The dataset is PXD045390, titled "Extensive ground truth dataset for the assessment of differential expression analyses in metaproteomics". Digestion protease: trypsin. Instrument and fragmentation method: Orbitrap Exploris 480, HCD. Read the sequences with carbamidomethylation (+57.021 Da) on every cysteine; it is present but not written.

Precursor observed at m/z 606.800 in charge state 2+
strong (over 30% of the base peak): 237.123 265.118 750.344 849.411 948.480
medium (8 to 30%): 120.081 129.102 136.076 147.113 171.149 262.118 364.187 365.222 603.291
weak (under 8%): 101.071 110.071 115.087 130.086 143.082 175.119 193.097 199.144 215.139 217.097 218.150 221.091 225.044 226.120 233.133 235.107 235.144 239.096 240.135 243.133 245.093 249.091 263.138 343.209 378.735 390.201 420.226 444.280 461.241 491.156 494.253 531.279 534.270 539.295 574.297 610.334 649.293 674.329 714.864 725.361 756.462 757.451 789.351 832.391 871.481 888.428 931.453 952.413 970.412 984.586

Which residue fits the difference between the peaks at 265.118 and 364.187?
Observed 99.069, residue mass 99.068, matched to valine (V).

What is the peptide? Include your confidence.
TYVVTDNCIK, probability 99%

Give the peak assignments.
[(129.102, "y1-H2O"), (130.086, "y1-NH3"), (136.076, "imm. Y"), (147.113, "y1"), (171.149, "int. VV-CO"), (199.144, "int. VV"), (235.144, "int. YV-CO"), (237.123, "a2"), (263.138, "int. YV"), (265.118, "b2"), (364.187, "b3"), (420.226, "y3"), (491.156, "int. TDNC"), (534.270, "y4"), (649.293, "y5"), (750.344, "y6"), (832.391, "y7-NH3"), (849.411, "y7"), (931.453, "y8-NH3"), (948.480, "y8")]

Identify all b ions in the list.
b2 and b3.

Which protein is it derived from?
Ferredoxin (fdxA, Q1MAD9, Rhizobium johnstonii), residues 2 to 11; it is shared, with other genes numbering 7.

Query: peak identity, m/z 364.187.
The identity of the m/z 364.187 peak is b3: the first 3 residues (TYV), charge 1+.